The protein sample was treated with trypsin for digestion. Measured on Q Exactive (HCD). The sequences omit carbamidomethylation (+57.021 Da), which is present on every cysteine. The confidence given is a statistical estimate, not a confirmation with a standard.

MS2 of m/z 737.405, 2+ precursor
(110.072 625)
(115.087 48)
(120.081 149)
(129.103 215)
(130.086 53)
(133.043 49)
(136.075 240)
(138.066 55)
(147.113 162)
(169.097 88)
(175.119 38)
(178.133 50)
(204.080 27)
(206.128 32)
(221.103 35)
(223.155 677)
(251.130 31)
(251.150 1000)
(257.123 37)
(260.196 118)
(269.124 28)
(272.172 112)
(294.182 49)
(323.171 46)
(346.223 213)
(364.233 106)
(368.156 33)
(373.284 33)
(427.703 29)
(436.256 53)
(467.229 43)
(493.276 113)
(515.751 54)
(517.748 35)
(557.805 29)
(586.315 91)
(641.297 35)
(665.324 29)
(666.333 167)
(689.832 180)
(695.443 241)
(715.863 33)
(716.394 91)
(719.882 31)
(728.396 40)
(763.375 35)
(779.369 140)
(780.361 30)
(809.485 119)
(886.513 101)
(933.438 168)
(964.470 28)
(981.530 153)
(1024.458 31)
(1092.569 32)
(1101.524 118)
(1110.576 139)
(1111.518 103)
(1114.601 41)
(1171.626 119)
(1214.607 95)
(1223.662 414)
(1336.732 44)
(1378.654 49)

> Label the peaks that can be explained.
ion	m/z
Imm-H	110.072
y1-18	129.103
y1-17	130.086
y1	147.113
int PA	169.097
a2	223.155
b2	251.150
y2	260.196
int NPG	269.124
int PGPA	323.171
b3-18	346.223
b3	364.233
y3	373.284
int PGPAI	436.256
b9^2	467.229
b4	493.276
b10^2	515.751
b6	665.324
y7	695.443
precursor-18^2	728.396
b7	779.369
y8	809.485
b9	933.438
y10	981.530
y11-18	1092.569
b11	1101.524
y11	1110.576
b12	1214.607
y12	1223.662
y13	1336.732

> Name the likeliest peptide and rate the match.
HLLEGDNPGPAIIK
Confidence: secure, 99%

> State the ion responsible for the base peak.
What appears at m/z 251.150 is b2, namely the first 2 residues (HL), charge 1+.

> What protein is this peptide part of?
UspA domain-containing protein (NEMVEDRAFT_v1g237843, A7RFF6), residues 102 to 115.

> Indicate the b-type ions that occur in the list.
b2, b3, b4, b6, b7, b9, b10, b11 and b12.

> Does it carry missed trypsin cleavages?
Zero.